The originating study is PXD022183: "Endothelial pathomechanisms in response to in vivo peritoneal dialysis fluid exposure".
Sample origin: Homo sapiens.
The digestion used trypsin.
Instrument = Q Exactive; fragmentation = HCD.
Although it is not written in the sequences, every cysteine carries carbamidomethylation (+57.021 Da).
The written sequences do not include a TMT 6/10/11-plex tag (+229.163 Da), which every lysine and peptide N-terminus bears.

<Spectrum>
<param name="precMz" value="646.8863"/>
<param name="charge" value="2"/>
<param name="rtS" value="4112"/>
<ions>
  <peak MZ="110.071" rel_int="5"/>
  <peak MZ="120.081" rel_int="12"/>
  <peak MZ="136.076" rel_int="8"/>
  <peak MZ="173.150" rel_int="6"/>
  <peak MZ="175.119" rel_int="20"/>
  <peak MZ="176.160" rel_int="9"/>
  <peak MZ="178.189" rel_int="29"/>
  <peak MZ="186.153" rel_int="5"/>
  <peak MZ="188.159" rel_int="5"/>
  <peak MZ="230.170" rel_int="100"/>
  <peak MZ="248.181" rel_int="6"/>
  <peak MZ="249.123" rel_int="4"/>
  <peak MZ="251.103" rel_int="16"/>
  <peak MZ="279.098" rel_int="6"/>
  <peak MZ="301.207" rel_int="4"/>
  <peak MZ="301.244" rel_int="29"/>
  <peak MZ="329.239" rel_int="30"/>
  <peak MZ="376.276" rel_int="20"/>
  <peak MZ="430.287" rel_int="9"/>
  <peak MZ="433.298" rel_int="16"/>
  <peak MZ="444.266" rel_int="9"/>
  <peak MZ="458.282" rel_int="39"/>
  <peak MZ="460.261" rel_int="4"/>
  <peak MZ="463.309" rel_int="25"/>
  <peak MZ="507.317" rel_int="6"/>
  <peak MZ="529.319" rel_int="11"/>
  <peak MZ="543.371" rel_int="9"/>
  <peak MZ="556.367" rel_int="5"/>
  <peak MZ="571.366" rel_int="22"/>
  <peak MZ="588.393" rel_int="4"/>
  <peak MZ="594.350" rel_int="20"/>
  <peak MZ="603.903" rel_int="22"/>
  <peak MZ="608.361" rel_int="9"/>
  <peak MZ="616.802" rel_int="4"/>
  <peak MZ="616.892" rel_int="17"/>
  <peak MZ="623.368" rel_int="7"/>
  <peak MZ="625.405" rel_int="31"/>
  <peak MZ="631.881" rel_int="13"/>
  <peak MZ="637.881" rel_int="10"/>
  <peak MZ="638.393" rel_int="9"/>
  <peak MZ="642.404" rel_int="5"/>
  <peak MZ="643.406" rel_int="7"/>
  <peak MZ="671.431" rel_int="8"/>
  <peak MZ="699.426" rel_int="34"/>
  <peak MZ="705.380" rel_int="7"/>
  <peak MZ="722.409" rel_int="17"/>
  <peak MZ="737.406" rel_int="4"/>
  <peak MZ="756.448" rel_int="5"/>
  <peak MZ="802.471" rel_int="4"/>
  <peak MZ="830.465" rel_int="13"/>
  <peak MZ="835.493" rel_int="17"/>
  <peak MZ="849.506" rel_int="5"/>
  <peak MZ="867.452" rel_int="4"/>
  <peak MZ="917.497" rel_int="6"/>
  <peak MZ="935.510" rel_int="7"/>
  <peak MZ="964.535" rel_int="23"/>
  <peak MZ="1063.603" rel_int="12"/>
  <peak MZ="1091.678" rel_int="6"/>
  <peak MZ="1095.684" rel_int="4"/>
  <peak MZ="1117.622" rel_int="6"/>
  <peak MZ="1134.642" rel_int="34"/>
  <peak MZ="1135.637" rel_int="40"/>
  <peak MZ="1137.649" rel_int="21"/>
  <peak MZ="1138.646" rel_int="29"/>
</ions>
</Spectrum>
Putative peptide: VELQMSK
Conf.: 98%
Next best: none
Molecular formula: C51[13C]8H103N11[15N]2O16S
Theoretical neutral mass: 1291.7576 Da
Precursor mass error: +0.4 ppm
Share of listed intensity explained: 47%
Backbone bonds with an ion: 6 of 6
Protein match: Plexin domain-containing protein 2 (PLXDC2, Q6UX71)
Position in protein: 307-313
Organism: Homo sapiens
Measured neutral mass: 1291.758 Da
Order taken from the database: none
Fragment assignments: 230.170: tag ion, 301.244: a1, 329.239: b1, 376.276: y1, 430.287: a2, 458.282: b2, 463.309: y2, 543.371: a3, 571.366: b3, 594.350: y3, 637.881: parent-H2O(2+), 671.431: a4, 699.426: b4, 705.380: y4-NH3, 722.409: y4, 802.471: a5, 830.465: b5, 835.493: y5, 917.497: b6, 964.535: y6